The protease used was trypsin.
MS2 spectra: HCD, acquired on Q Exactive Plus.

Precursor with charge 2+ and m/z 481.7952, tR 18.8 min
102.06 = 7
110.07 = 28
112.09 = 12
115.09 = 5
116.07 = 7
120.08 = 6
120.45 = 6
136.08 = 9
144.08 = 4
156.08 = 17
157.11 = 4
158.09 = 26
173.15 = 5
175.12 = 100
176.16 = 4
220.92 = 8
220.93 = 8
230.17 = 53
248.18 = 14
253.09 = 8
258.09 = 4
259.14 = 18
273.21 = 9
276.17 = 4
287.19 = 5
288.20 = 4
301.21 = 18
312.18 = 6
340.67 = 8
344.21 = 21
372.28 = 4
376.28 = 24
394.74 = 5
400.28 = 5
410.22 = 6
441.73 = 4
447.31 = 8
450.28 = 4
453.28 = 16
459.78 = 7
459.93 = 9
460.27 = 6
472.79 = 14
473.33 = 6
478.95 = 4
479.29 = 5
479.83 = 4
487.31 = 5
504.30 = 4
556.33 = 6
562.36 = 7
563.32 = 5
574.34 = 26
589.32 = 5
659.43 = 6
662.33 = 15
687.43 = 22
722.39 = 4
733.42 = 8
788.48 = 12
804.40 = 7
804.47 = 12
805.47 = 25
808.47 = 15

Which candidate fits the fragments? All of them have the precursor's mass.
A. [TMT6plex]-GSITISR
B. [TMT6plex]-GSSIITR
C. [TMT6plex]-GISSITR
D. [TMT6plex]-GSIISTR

Option C: [TMT6plex]-GISSITR.

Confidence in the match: secure, 99%
Fragment assignments: y1 (175.12) | intact tag (230.17) | y1-NH3 (158.09) | b4 (574.34) | b5 (687.43) | y2-NH3 (259.14) | parent-H2O++ (472.79) | imm. R-NH3 (112.09) | b6 (788.48) | a5 (659.43) | b4-H2O (556.33) | b3 (487.31) | b1 (287.19) | b2 (400.28) | y5 (563.32) | y2 (276.17) | y1-H2O (157.11) | a2 (372.28)